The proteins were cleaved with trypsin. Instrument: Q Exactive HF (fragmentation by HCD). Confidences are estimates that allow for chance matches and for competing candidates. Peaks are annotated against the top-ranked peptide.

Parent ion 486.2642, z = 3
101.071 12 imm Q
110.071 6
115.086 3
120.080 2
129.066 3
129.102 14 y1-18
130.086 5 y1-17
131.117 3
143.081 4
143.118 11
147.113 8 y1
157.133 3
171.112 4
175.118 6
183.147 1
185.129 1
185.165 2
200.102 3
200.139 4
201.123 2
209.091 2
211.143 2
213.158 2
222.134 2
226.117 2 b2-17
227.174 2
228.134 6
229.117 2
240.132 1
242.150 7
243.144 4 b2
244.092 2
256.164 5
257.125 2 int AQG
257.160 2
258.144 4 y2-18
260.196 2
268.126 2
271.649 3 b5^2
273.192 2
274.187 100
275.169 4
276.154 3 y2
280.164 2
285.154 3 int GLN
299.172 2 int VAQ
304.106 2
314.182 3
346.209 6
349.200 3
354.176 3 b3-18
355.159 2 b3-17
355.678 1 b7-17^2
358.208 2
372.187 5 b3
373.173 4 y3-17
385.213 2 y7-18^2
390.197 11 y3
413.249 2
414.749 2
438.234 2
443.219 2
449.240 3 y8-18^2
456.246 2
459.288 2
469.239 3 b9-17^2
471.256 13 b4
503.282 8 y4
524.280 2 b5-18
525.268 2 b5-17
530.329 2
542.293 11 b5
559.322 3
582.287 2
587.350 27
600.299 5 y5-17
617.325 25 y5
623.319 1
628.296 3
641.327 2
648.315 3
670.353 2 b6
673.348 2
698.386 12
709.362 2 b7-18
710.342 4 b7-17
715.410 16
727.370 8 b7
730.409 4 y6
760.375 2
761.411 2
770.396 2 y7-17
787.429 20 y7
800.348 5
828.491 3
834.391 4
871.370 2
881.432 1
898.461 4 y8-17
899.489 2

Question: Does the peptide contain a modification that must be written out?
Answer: No modification to report.

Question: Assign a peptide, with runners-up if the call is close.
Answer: NKEVAQGLNLNEK
P(correct): 99%
Apparently also in the isolation window: AAIQGAIAGAK, charge 2, m/z 485.79; its peaks: 143.08 [b2] | 256.16 [b3] | 275.17 [y3] | 346.21 [y4] | 530.33 [y6] | 587.35 [y7] | 715.41 [y8] | 828.49 [y9]